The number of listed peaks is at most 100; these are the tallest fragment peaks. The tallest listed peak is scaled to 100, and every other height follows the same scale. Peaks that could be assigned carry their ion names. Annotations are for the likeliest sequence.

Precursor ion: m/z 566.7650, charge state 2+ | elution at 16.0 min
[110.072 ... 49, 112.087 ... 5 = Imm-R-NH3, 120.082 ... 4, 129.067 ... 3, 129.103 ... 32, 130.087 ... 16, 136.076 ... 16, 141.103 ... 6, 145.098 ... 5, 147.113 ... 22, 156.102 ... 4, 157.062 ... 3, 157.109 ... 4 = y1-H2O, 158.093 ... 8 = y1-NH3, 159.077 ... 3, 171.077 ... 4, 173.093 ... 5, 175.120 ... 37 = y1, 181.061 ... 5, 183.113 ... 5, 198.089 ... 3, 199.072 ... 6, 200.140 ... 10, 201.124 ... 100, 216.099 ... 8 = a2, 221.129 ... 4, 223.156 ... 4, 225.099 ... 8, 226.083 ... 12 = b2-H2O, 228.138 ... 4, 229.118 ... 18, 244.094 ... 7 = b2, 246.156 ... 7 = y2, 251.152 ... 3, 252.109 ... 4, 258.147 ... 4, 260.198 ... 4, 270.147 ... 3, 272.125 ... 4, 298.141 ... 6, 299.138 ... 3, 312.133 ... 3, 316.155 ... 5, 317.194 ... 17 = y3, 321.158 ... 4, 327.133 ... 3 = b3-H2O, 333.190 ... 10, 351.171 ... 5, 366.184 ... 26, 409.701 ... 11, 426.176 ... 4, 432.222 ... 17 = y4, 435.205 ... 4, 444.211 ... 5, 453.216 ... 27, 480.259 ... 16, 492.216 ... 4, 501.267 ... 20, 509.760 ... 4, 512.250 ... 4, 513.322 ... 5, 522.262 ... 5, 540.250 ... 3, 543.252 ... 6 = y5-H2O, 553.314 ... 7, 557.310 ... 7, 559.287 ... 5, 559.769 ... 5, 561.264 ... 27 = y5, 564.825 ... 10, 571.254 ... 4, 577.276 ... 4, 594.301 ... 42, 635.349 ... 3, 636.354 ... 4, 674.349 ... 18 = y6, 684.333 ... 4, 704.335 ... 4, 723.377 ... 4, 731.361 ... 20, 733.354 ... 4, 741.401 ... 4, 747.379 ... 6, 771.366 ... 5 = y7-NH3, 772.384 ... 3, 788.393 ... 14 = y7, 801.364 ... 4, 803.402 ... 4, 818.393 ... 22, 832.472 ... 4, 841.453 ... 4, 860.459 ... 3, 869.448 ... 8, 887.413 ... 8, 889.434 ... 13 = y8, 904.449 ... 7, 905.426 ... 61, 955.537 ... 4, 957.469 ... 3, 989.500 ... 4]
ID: ENTNLEDAAR
How sure: confident, 99%
Mods: none; Calculated mass: 1131.5156 Da; Error: -0.2 ppm; Share of listed intensity explained: 20%; Cleavages seen: 8 of 9; Neutral mass: 1131.515 Da; Order not shown by the fragments: E1-N2

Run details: For digestion, trypsin was used. Precursor fragmentation: HCD.